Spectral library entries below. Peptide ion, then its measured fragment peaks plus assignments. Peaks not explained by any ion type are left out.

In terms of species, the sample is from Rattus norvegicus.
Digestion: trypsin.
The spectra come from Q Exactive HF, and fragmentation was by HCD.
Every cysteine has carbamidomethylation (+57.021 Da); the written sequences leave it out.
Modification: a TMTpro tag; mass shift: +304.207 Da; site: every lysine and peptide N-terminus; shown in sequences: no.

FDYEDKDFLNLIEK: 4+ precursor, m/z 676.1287
(120.081, 79.5%) = Imm-F
(136.076, 40.6%) = Imm-Y
(200.139, 10.7%) = internal LN-28
(228.134, 13.6%) = internal LN
(305.214, 31.4%) = intact tag
(451.320, 69.6%) = y1
(452.283, 13.9%) = b1
(548.336, 16.4%) = internal DK
(562.352, 18.5%) = y2-18
(567.310, 67.8%) = b2
(580.362, 95.4%) = y2
(663.363, 21.0%) = internal DKD
(693.447, 32.2%) = y3
(703.876, 11.8%) = b6(2+)
(730.373, 29.9%) = b3
(752.384, 9.2%) = b7-18(2+)
(761.389, 100.0%) = b7(2+)
(792.406, 7.1%) = internal EDKD
(834.923, 32.4%) = b8(2+)
(859.416, 9.5%) = b4
(891.466, 5.9%) = b9(2+)
(948.486, 12.4%) = b10(2+)
(974.442, 11.5%) = b5
ID confidence: near certain, 99%

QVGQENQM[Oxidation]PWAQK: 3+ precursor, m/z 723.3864
(305.214, 35.0%) = intact tag
(433.273, 60.2%) = b1
(451.319, 100.0%) = y1
(532.341, 40.3%) = b2
(562.351, 17.8%) = y2-17
(579.378, 24.0%) = y2
(589.363, 24.6%) = b3
(650.415, 41.5%) = y3
(717.421, 27.4%) = b4
(846.464, 15.8%) = b5
(933.548, 20.1%) = y5
ID confidence: near certain, 99%

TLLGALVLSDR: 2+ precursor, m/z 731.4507
(158.092, 15.8%) = y1-17
(175.119, 100.0%) = y1
(305.214, 51.7%) = intact tag
(406.262, 27.5%) = b1
(519.347, 18.7%) = b2
(632.427, 15.4%) = b3
(689.451, 20.9%) = b4
(760.488, 39.4%) = b5
(830.473, 15.7%) = y8
(873.573, 20.3%) = b6
(943.556, 14.9%) = y9
ID confidence: near certain, 99%

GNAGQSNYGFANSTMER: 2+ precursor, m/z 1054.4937
(120.081, 20.8%) = Imm-F
(136.076, 12.2%) = Imm-Y
(158.093, 19.4%) = y1-17
(175.119, 100.0%) = y1
(261.090, 11.0%) = internal ME
(287.135, 14.4%) = y2-17
(305.214, 28.3%) = intact tag
(362.236, 41.3%) = b1
(418.175, 12.4%) = y3-17
(435.201, 14.7%) = y3
(448.284, 23.3%) = a2
(476.278, 69.0%) = b2
(519.321, 25.7%) = a3
(536.249, 16.0%) = y4
(547.316, 32.8%) = b3
(604.338, 34.3%) = b4
(623.281, 19.6%) = y5
(704.399, 12.4%) = a5
(720.299, 16.5%) = y6-17
(732.395, 33.8%) = b5
(737.326, 14.7%) = y6
(808.362, 22.1%) = y7
(819.428, 15.4%) = b6
(933.471, 25.1%) = b7
(1012.453, 18.8%) = y9
(1153.550, 10.9%) = b9
(1175.516, 13.8%) = y10
(1289.553, 11.3%) = y11
(1376.588, 18.8%) = y12
(1561.667, 13.6%) = y14
ID confidence: near certain, 99%

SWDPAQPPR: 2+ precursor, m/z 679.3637
(158.093, 1.4%) = y1-17
(169.098, 1.6%) = internal PA
(175.119, 8.3%) = y1
(255.146, 9.5%) = y2-17
(272.172, 2.0%) = y2
(297.156, 5.0%) = internal PAQ
(305.215, 5.2%) = intact tag
(351.214, 1.7%) = y3-18
(352.198, 29.4%) = y3-17
(364.253, 1.3%) = a1
(369.225, 13.4%) = y3
(392.247, 5.3%) = b1
(394.209, 1.6%) = internal PAQP
(497.283, 1.9%) = y4
(578.328, 2.2%) = b2
(648.347, 3.9%) = y6-17
(665.374, 100.0%) = y6
(693.354, 20.3%) = b3
(861.444, 2.3%) = b5
ID confidence: near certain, 99%

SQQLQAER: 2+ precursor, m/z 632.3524
(158.092, 19.8%) = y1-17
(175.119, 100.0%) = y1
(305.214, 18.3%) = intact tag
(370.208, 8.8%) = internal QQL
(392.246, 11.6%) = b1
(503.255, 8.8%) = y4
(520.306, 13.2%) = b2
(648.364, 20.0%) = b3
(761.447, 10.9%) = b4
ID confidence: near certain, 98%